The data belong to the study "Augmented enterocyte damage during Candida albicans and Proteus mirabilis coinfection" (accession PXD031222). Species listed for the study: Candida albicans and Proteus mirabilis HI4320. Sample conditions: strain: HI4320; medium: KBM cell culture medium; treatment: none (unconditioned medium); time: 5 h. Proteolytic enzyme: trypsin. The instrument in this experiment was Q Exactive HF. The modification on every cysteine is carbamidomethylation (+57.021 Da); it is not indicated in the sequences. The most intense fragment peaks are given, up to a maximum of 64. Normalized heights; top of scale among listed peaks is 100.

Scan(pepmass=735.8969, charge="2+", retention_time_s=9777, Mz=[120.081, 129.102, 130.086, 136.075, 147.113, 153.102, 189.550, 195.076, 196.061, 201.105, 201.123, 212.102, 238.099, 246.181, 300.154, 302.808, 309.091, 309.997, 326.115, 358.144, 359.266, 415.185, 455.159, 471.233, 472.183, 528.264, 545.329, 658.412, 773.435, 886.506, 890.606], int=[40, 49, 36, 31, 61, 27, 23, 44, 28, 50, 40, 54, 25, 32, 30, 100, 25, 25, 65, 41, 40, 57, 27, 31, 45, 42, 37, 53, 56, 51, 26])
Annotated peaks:
- y1, 147.113
- y2, 246.181
- y3, 359.266
- y5, 545.329
- y6, 658.412
- y7, 773.435
- b2, 212.102
- b4, 472.183
- y1-H2O, 129.102
- y1-NH3, 130.086
- b2-NH3, 195.076
- b3-NH3, 326.115
- b4-NH3, 455.159
- internal DIA, 300.154
- internal PME, 358.144
- internal DIAD, 415.185
Peptide candidates:
#1 NPMELIDIADLVK (99%)
Matched intensity: 56%
Bond coverage: 8 of 12
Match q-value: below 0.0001
Protein's organism: Proteus mirabilis
Precursor neutral mass: 1469.779 Da